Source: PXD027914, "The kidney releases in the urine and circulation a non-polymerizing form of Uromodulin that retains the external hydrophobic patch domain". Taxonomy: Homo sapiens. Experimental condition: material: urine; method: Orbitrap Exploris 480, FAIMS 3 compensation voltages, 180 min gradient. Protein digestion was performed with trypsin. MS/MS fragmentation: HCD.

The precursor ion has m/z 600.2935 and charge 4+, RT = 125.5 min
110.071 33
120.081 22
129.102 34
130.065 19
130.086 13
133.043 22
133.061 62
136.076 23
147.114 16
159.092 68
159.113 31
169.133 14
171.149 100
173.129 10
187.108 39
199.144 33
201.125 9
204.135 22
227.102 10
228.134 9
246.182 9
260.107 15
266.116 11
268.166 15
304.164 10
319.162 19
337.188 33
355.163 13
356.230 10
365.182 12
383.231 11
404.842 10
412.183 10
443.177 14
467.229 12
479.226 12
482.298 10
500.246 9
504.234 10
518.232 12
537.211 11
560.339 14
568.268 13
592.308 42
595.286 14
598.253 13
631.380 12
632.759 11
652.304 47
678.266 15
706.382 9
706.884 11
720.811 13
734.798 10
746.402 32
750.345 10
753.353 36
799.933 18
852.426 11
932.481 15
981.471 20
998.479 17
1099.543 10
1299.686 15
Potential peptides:
  [Gln->pyro-Glu]-QGPVNLLSDPEQGVEVTGQYER, probability 99%
Modified residues: cyclisation to pyroglutamate on the N-terminus | Chemical formula: C103H160N28O38 | Intensity explained: 22% | Neutral mass: 2397.145 Da
Fragment matches: 652.304 = y5, 592.308 = b6, 753.353 = y6, 337.188 = a4, 136.076 = imm(Y), 981.471 = y8, 595.286 = y4, 479.226 = b5, 365.182 = b4, 467.229 = y3, 852.426 = y7, 266.116 = b3, 304.164 = y2